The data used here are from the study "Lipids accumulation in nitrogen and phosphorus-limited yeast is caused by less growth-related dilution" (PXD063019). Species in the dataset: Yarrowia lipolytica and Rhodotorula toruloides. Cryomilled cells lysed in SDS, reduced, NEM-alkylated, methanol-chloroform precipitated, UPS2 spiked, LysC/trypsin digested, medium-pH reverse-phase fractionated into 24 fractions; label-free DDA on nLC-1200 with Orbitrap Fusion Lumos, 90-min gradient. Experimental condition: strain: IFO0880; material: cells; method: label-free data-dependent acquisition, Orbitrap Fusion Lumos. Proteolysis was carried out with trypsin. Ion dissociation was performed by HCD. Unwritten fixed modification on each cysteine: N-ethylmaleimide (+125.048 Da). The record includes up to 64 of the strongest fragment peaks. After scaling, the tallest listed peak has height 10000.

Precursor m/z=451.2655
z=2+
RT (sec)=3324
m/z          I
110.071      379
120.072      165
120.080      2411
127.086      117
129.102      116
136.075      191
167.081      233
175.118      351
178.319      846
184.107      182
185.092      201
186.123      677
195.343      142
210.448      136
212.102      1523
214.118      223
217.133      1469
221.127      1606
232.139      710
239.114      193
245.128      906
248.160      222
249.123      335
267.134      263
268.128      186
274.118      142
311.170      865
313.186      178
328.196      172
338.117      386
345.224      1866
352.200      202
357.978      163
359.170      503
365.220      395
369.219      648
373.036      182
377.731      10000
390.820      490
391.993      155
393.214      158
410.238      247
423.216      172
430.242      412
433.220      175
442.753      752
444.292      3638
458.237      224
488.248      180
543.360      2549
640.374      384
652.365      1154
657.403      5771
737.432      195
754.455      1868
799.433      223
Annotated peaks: y1 at 175.118, y2 at 232.139, y3 at 345.224, y4 at 444.292, y5 at 543.360, y6 at 657.403, y7 at 754.455, y7^2 at 377.731, b2 at 245.128, b3 at 359.170, b4 at 458.237, y3-17 at 328.196, y6-17 at 640.374, y7-17 at 737.432, y7-17^2 at 369.219, a2 at 217.133, a4 at 430.242, precursor-17^2 at 442.753, internal PN-28 at 184.107, internal NV-28 at 186.123, internal PN at 212.102, internal NV at 214.118, internal PNV at 311.170, internal NVV at 313.186, internal PNVV at 410.238, Imm-F at 120.080
Proposed peptide: FPNVVLGR, 0.99
Monoisotopic mass: 900.5181 Da
Intensity explained: 80%
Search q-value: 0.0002
Neutral mass: 900.516 Da
Stretches of unproven order: none